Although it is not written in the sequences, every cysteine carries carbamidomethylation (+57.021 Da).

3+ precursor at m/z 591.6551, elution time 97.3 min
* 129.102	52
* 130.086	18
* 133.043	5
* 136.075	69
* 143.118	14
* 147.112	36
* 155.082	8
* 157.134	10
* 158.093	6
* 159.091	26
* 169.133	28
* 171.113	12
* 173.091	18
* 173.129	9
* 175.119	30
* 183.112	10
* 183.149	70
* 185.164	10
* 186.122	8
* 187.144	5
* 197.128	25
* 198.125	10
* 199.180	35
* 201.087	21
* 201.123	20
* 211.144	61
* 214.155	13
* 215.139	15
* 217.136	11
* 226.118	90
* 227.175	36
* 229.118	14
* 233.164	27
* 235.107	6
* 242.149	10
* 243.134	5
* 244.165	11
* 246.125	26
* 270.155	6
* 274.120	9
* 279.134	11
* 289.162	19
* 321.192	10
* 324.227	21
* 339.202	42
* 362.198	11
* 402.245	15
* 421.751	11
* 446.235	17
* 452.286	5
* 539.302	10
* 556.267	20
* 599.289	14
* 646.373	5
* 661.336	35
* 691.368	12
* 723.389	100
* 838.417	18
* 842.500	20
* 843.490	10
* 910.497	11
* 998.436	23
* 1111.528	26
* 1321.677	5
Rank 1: IPQLPIICDPSHIGGR
P(correct): 50%
Close rivals: LPQLPIICDPSHIGGR (50%)
I/L variants: identical fragment masses.
Precursor neutral mass: 1771.943 Da
Fragment matches for the first candidate: 723.389: y7, 183.149: a2, 211.144: b2, 339.202: b3, 661.336: y12++, 175.119: y1, 1111.528: y10, 998.436: y9, 324.227: internal-LPI, 556.267: y10++, 289.162: y3, 838.417: y8, 402.245: y4, 599.289: internal-PIICD, 362.198: y7++, 321.192: b3-H2O, 539.302: y5, 158.093: y1-NH3, 270.155: y5++, 1321.677: y12, 452.286: b4, 133.043: imm C(cam)

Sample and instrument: The sample: organism: human gut metagenome; material: feces. Proteins were proteolysed with trypsin. The spectra were recorded on Q Exactive HF.